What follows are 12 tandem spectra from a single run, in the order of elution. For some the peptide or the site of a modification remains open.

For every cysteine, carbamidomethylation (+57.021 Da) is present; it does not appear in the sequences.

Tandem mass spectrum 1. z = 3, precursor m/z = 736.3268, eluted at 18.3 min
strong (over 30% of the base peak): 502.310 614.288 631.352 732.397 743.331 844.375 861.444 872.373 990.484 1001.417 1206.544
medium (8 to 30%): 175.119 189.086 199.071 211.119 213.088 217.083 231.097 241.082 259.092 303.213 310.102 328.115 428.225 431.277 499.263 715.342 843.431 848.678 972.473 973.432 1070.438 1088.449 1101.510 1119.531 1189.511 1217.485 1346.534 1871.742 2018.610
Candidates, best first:
1. ARAEADEEESEEETEAQKR (prob. 0.99)
Elemental formula: C86H139N27O41 | Protein match: Eukaryotic translation initiation factor 3 subunit J (HCR1, A0A175WCU8) | Position in protein: 95-113 | Precursor neutral mass: 2205.959 Da | Residues whose order the peaks leave open: A1-E4
Peak assignments:
y1 175.119
int ES-CO 189.086
int ES-H2O 199.071
b2-NH3 211.119
int ET-H2O 213.088
int ES 217.083
int ET 231.097
int EE-H2O 241.082
int EE 259.092
y2 303.213
b4 428.225
y3 431.277
b5 499.263
y4 502.310
b6 614.288
y5 631.352
a7 715.342
y6 732.397
b7 743.331
y7-H2O 843.431
a8 844.375
y7 861.444
b8 872.373
y8-H2O 972.473
y8 990.484
b9 1001.417
b10-H2O 1070.438
b10 1088.449
y9-H2O 1101.510
y9 1119.531
b11 1217.485
b12 1346.534

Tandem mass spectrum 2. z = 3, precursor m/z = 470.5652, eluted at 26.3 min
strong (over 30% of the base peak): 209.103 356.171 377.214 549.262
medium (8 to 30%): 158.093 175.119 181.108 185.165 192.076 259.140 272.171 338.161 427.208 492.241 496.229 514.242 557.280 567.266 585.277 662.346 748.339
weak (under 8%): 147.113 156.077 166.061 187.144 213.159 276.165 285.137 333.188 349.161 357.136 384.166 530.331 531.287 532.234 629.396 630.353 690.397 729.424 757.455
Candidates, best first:
1. AHFASAYLGDTTR (prob. 0.99)
Elemental formula: C62H92N18O20 | Protein match: Omega-hydroxypalmitate O-feruloyl transferase (MMYC01_204046, A0A175VTY6) | Position in protein: 116-128 | Precursor neutral mass: 1408.674 Da | Residues whose order the peaks leave open: A1-H2
Peak assignments:
y1-NH3 158.093
y1 175.119
a2 181.108
b2 209.103
y2-NH3 259.140
y2 276.165
int HF 285.137
b3-H2O 338.161
b3 356.171
y3 377.214
b4 427.208
y4 492.241
b5-H2O 496.229
b5 514.242
y5-NH3 532.234
y5 549.262
a6 557.280
b6-H2O 567.266
b6 585.277
y6 662.346
b7 748.339

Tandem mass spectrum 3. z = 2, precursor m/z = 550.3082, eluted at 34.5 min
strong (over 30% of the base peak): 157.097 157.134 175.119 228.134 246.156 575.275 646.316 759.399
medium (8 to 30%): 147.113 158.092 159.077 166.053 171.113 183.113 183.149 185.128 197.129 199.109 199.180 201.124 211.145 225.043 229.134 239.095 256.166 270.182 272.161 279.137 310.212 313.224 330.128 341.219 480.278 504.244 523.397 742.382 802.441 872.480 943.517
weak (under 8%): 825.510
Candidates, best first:
1. GVAILAAEEAR (prob. 0.99)
Elemental formula: C47H82N14O16 | Protein match: Tetratricopeptide repeat protein 4 (MMYC01_208700, A0A175VTE7) | Position in protein: 115-125 | Precursor neutral mass: 1098.602 Da | Residues whose order the peaks leave open: G1-V2
Peak assignments:
b2 157.097
int AI-CO 157.134
y1-NH3 158.092
int VA 171.113
y1 175.119
int AI 185.128
b3 228.134
y2-NH3 229.134
y2 246.156
int LAA 256.166
y5-H2O++ 279.137
a4 313.224
int AEE 330.128
b4 341.219
y4 504.244
y5 575.275
y6 646.316
y7-NH3 742.382
y7 759.399
y8 872.480
y9 943.517

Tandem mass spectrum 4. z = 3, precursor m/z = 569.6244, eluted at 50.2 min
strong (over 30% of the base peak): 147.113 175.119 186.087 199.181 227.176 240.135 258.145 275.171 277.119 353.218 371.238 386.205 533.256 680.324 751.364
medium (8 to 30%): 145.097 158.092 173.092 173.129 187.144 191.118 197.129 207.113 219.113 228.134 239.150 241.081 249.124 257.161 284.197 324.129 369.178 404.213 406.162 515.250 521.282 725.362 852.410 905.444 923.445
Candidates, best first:
1. ILGSINADATAFEEQK (prob. 0.99)
Elemental formula: C74H119N19O27 | Protein match: Aspartate-semialdehyde dehydrogenase (MMYC01_207305, A0A175VYF7) | Position in protein: 166-181 | Precursor neutral mass: 1705.851 Da | Residues whose order the peaks leave open: S4-D8
Peak assignments:
int AT-CO 145.097
y1 147.113
int NA-CO 158.092
int AT 173.092
int NA 186.087
int AF-CO 191.118
a2 199.181
int AF 219.113
b2 227.176
int IN 228.134
int FE-CO 249.124
y2-H2O 257.161
y2-NH3 258.145
y2 275.171
int FE 277.119
b3 284.197
b4-H2O 353.218
y3-H2O 386.205
y3 404.213
int FEE 406.162
y4-H2O 515.250
y4 533.256
y5 680.324
y6 751.364
y7 852.410
y8-H2O 905.444
y8 923.445

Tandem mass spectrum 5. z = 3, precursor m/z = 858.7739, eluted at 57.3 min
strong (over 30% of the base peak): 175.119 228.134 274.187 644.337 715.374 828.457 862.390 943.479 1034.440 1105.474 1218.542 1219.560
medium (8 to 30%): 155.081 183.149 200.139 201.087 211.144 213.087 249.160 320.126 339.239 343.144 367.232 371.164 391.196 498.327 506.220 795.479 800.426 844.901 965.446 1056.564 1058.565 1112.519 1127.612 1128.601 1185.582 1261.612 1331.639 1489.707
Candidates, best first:
1. AGAETDKKDVDGFLALDLAPGTDVR (prob. 0.90)
Elemental formula: C111H180N30O40 | Protein match: Uncharacterized protein (MMYC01_205895, A0A175VW14) | Position in protein: 198-222 | Precursor neutral mass: 2573.300 Da | Residues whose order the peaks leave open: A1-L14, P20-D23
Peak assignments:
y1 175.119
y2 274.187
int DGF 320.126
y6 644.337
y7 715.374
y8 828.457
y9 943.479
y10 1056.564
b11-H2O 1112.519
y11 1127.612

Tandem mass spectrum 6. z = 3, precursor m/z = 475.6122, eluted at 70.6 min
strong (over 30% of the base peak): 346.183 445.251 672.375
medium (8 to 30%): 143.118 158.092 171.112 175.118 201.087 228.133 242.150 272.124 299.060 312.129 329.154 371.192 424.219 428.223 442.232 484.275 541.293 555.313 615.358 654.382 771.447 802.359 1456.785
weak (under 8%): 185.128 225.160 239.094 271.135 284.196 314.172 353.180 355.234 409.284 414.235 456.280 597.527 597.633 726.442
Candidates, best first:
1. LGLAEAVVGGLVGNR (prob. 0.99)
Elemental formula: C62H109N19O19 | Protein match: Uncharacterized protein (MMYC01_204355, A0A175W5T7) | Position in protein: 339-353 | Precursor neutral mass: 1423.815 Da | Residues whose order the peaks leave open: L1-G2, G10-L11, G13-N14
Peak assignments:
a2 143.118
y1-NH3 158.092
b2 171.112
y1 175.118
int LA 185.128
int AE 201.087
int GGL 228.133
int GLA 242.150
int AEA 272.124
b3 284.196
int LAE 314.172
y3-NH3 329.154
y3 346.183
b4 355.234
int GLAE 371.192
y4-NH3 428.223
y4 445.251
a5 456.280
b5 484.275
b6 555.313
y6 615.358
b7 654.382
y7 672.375
y8 771.447

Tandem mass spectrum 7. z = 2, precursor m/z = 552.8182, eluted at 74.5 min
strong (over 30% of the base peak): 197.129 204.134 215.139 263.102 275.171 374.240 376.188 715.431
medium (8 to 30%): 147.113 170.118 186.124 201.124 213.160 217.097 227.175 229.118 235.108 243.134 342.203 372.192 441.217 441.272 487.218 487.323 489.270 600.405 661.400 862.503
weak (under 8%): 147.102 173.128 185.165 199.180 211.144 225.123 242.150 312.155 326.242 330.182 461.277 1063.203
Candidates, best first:
1. ELFDLLVAGK (prob. 0.99)
Elemental formula: C52H85N11O15 | Protein match: Probable quinone oxidoreductase (MMYC01_205872, A0A175W4P2) | Position in protein: 298-307 | Precursor neutral mass: 1103.622 Da | Residues whose order the peaks leave open: E1-L2
Peak assignments:
y1 147.113
int LV-CO 185.165
y2-H2O 186.124
int LL-CO 199.180
int DL-CO 201.124
y2 204.134
int LV 213.160
a2 215.139
b2-H2O 225.123
int LL 227.175
int DL 229.118
int FD-CO 235.108
b2 243.134
int FD 263.102
y3 275.171
int LLV 326.242
int DLL 342.203
b3-H2O 372.192
y4 374.240
int LFD 376.188
int DLLV 441.272
b4-H2O 487.218
y5 487.323
int LFDL 489.270
y6 600.405
y7 715.431
y8 862.503

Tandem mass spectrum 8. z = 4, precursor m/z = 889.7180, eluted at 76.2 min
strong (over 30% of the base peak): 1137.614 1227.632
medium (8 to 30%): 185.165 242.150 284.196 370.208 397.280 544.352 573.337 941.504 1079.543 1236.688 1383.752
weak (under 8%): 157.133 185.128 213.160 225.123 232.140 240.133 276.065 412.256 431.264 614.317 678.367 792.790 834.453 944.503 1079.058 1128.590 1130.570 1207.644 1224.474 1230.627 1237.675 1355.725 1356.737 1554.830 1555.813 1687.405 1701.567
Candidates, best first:
1. IQLGAQIDGFGSIVCDTILAQKPGEKQDVIEGR (prob. 0.90)
Elemental formula: C154H255N43O51S | Protein match: Curved DNA-binding protein (MMYC01_202452, A0A175WAI3) | Position in protein: 110-142 | Precursor neutral mass: 3554.843 Da | Residues whose order the peaks leave open: I1-Q2, L3-G4, A5-I13, C15-D16, T17-I18, A20-Q21, G24-E25, K26-D28, V29-E31, G32-R33
Peak assignments:
b2-NH3 225.123
y2 232.140
b2 242.150
int QLGA 370.208
b4 412.256
y5 573.337
y11++ 614.317
y12++ 678.367
y15++ 834.453
y17++ 941.504
y8 944.503
y19++ 1079.058
y20++ 1128.590
y10 1130.570
y11 1227.632
y12 1355.725
y12 isotope 1356.737
y14 1554.830

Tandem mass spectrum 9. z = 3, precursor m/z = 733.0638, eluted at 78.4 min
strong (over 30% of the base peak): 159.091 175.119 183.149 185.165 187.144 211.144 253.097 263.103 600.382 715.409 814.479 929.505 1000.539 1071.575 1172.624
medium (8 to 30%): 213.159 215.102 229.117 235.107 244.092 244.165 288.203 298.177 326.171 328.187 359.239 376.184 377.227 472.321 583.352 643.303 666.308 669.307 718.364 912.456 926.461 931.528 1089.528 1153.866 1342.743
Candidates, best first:
1. VLDPISTEGLTAADVDQLALR (prob. 0.99)
Elemental formula: C95H161N25O34 | Protein match: 1-acyl-sn-glycerol-3-phosphate acyltransferase (MMYC01_206579, A0A175W0B8) | Position in protein: 241-261 | Precursor neutral mass: 2196.170 Da | Residues whose order the peaks leave open: V1-L2, P4-E8
Peak assignments:
y1 175.119
int PI-CO 183.149
a2 185.165
int PI 211.144
b2 213.159
int DV 215.102
int LD 229.117
int DQ 244.092
y2 288.203
int PIS 298.177
int LDP 326.171
b3 328.187
y3 359.239
y4 472.321
y5-NH3 583.352
y5 600.382
y6 715.409
y7 814.479
b9 912.456
y8 929.505
y9 1000.539
y10 1071.575
y11 1172.624
y13 1342.743

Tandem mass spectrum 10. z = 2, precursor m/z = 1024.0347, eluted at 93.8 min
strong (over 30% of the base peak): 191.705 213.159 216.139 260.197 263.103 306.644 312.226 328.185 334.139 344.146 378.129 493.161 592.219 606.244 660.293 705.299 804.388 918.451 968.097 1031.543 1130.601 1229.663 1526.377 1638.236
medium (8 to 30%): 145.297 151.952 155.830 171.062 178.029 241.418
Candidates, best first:
1. LDDFDVLVVLGGNSDEVLK (prob. 0.90)
Elemental formula: C91H147N21O32 | Protein match: Protein DJ-1 (MMYC01_208956, A0A175VSX9) | Position in protein: 82-100 | Precursor neutral mass: 2046.055 Da | Residues whose order the peaks leave open: L1-D3, F4-D5, G11-V17, L18-K19
Peak assignments:
y2 260.197
int VLV 312.226
int DVL 328.185
b3 344.146
int DDF 378.129
b5 606.244
b6 705.299
y9 918.451
y10 1031.543
y11 1130.601
y12 1229.663

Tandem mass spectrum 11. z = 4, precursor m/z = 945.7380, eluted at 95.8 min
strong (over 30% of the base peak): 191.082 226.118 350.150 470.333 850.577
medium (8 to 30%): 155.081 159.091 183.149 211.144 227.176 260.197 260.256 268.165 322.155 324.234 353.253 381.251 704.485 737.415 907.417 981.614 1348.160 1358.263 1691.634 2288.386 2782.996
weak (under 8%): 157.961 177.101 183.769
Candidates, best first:
1. YWFSEGGPLRAPEEGGADVVIIDDPQMPGLIPLIK (prob. 0.60)
2. anything else (prob. 0.40)
Precursor neutral mass: 3778.923 Da
Peak assignments:
int GP 155.081
imm. W 159.091
int PL-CO 183.149
int PL 211.144
int PQ 226.118
int II 227.176
y2 260.197
int GPL 268.165
a2 322.155
b2 350.150
int PGLI 381.251
y4 470.333
y8 850.577
y9 981.614

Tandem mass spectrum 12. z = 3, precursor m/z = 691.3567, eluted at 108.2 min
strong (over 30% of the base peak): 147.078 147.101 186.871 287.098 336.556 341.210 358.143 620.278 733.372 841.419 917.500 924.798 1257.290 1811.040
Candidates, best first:
1. NGDIVPMEVTVALLENAMR (prob. 0.60)
2. anything else (prob. 0.40)
Precursor neutral mass: 2071.048 Da
Peak assignments:
b3 287.098
int PME 358.143
y5 620.278
y6 733.372
y8 917.500

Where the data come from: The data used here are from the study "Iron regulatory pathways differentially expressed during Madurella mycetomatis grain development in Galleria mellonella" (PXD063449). Species: Madurella mycetomatis. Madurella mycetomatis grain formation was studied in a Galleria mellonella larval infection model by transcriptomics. Sample conditions: strain: MM55; material: mycelia; treatment: iron limitation; time: 7 days; medium: iron-deplete yeast nitrogen base with glucose and glutamine, pH 6.5; extract: SDS lysate, FASP tryptic digest. Digestion: trypsin. Instrument = Q Exactive; fragmentation = HCD.